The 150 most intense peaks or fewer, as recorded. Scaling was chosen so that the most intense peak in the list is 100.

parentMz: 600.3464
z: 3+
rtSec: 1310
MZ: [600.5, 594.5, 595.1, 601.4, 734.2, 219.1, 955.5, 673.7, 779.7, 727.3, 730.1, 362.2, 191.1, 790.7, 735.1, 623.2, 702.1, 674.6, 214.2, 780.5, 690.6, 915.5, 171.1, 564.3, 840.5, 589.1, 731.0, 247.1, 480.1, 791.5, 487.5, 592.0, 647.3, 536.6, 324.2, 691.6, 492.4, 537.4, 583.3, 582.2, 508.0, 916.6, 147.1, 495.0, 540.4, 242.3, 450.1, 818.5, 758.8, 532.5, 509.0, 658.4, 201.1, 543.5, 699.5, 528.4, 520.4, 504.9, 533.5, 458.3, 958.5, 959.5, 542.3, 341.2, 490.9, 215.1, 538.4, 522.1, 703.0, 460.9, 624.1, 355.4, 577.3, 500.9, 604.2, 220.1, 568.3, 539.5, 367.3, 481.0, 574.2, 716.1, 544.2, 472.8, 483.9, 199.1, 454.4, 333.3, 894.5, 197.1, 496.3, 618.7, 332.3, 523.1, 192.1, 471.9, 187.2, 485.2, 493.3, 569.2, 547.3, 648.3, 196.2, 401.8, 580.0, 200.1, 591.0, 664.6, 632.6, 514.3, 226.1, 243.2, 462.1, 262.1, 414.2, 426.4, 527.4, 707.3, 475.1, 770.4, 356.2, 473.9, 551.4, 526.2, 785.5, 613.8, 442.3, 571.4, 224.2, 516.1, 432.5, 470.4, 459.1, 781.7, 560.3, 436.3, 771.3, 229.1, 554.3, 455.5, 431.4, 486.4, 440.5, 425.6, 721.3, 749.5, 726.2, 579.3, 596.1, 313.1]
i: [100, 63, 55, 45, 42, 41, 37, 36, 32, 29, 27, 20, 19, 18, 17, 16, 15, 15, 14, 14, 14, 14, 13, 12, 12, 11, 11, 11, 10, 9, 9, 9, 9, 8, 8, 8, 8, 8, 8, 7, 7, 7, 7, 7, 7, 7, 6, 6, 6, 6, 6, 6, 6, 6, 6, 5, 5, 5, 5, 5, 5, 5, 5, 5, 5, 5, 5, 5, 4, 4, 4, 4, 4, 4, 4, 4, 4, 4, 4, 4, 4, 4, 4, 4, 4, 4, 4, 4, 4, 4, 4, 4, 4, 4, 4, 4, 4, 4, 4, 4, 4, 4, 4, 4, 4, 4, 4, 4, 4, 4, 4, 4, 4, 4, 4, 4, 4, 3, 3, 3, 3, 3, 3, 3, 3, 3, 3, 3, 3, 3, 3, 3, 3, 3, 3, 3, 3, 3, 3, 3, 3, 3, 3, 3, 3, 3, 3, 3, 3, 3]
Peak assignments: [(147.1, "y1"), (333.3, "y3"), (577.3, "y5"), (818.5, "y7"), (915.5, "y8"), (458.3, "y8²⁺"), (623.2, "y11²⁺"), (673.7, "y12²⁺"), (730.1, "y13²⁺"), (779.7, "y14²⁺"), (242.3, "b2"), (341.2, "b3"), (734.2, "b13²⁺"), (324.2, "b3-NH3"), (214.2, "a2"), (594.5, "precursor-H2O³⁺"), (916.6, "y8 isotope")]
Peptide matches:
- QIVLTSNKPLKEDSVK, 0.98
Elemental formula: C79H139N21O26; Error: -1.5 ppm; Backbone bonds with an ion: 9 of 15; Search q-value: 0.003; Source protein: SLH domain-containing protein (Ccel_3398, B8I1Q1); Residues: 437-452; Species: Ruminiclostridium cellulolyticum; Observed mass: 1798.017 Da

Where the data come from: Proteins were digested with trypsin. Fragment spectra were generated by HCD and measured on LTQ Orbitrap Elite. The fragment scans are low resolution (about ±0.5 m/z).